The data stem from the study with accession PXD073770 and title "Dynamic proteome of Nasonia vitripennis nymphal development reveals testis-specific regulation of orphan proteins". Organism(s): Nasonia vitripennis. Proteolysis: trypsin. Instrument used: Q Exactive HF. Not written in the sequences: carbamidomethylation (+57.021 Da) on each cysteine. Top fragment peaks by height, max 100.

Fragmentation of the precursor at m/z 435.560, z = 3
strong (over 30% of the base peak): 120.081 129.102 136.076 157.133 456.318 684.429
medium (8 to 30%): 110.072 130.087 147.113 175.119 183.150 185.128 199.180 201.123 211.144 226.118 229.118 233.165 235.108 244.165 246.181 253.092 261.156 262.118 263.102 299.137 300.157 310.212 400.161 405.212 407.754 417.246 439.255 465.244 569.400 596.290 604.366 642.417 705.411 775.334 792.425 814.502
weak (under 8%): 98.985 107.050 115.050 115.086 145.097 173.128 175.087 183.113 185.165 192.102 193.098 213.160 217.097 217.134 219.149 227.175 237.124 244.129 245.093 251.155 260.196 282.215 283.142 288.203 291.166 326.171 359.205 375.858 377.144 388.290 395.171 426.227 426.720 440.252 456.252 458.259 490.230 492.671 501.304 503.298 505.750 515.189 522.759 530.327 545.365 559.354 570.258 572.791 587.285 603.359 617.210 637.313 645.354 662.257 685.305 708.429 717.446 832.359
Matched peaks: y1 = 147.113 | y4 = 417.246 | y5 = 530.327 | y6 = 645.354 | y7 = 792.425 | y8++ = 465.244 | y10++ = 596.290 | b2 = 261.156 | b6 = 775.334 | b9++ = 522.759 | y1-H2O = 129.102 | y1-NH3 = 130.087 | y2-NH3 = 244.129 | y10-H2O++ = 587.285 | a2 = 233.165 | internal FDH = 400.161 | internal DHFD = 515.189 | Imm-H = 110.072 | Imm-F = 120.081
Best match: LFDHFDIGVNK
Confidence: secure
Modifications: none
Formula: C61H89N15O17
Calculated monoisotopic mass: 1303.6561 Da
Share of listed intensity explained: 28%
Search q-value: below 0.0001
Organism: Nasonia vitripennis
Neutral mass: 1303.658 Da
Probable second peptide in the scan: LDFNPLTDKLK [z=3] - b2 = 229.118 | y2 = 260.196 | y3 = 388.290 | b4 = 490.230 | y5 = 604.366 | y6 = 717.446 | y7 = 814.502